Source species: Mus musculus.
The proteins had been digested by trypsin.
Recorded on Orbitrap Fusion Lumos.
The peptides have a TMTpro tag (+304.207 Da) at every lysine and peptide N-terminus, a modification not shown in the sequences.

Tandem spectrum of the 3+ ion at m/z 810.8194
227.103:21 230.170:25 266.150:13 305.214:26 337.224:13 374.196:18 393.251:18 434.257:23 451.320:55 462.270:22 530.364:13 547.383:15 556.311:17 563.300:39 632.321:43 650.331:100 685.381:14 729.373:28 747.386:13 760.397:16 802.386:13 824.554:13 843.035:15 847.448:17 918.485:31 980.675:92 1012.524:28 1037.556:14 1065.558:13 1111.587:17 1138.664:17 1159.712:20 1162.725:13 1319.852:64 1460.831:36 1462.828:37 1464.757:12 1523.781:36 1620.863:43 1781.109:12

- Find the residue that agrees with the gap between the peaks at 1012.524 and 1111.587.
  For a gap of 99.063, the match is valine (V), with residue mass 99.068.

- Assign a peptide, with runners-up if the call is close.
  1. EESPPPAVPEIPKK (99%)

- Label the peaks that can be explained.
  650.331 b3; 980.675 y3; 1319.852 y6; 451.320 y1; 632.321 b3-H2O; 563.300 b2; 1012.524 b7; 729.373 b4-H2O; 305.214 whole tag; 434.257 b1; 462.270 PPPAV internal; 227.103 PE internal; 1111.587 b8; 547.383 y4++; 747.386 b4; 266.150 PPA internal; 530.364 PK internal; 1781.109 y11